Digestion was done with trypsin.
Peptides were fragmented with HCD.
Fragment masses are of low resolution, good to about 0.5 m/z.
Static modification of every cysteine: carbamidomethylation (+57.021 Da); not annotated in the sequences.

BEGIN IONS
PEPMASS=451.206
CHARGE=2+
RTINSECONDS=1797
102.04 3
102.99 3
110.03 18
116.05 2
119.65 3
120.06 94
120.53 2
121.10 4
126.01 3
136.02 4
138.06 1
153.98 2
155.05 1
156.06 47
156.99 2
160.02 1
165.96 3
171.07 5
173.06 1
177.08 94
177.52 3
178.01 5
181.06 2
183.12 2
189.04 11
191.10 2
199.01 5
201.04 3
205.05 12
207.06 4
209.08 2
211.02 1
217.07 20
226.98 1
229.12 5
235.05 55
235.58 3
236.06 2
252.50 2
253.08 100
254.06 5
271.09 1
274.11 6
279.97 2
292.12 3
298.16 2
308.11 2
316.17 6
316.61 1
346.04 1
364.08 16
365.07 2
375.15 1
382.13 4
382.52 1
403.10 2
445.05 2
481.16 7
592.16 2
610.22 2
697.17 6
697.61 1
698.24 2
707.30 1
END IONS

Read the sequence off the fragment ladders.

Since the precursor at m/z 451.206 has charge 2+, its neutral mass is 900.397 Da.

The y series goes from the C-terminus, and its starting value is water plus a proton (19.018):
y1 156.06: +137.04 = H
y2 253.08: +97.02 = P
y3 382.13: +129.05 = E
y4 481.16: +99.03 = V
Difference between MH+ and the last y ion: 420.24 = an open gap

The b ladder begins at 1.007 (a proton) and is read from the N-terminus:
b2 205.05: +204.04 = a gap (could be F + G, or G + M(+15.99), in either order)
b3 292.12: +87.07 = S

Across the two ladders, b 292.12 to the complement of y 481.16: 129.13 = E

Putting the steps together: {204.04}SEVEPH. This is not a full sequence.

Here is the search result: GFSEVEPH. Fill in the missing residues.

The gap of 204.04 is GF, calculated 204.090.
Total: 900.398 Da calculated, 900.397 Da from the precursor.

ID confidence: confident, 99%
Ion assignments: 110.03: immonium H, 120.06: immonium F, 156.06: y1, 177.08: a2, 205.05: b2, 235.05: y2-H2O, 253.08: y2, 274.11: b3-H2O, 292.12: b3, 364.08: y3-H2O, 365.07: y3-H2O isotope, 382.13: y3, 481.16: y4, 592.16: y5-H2O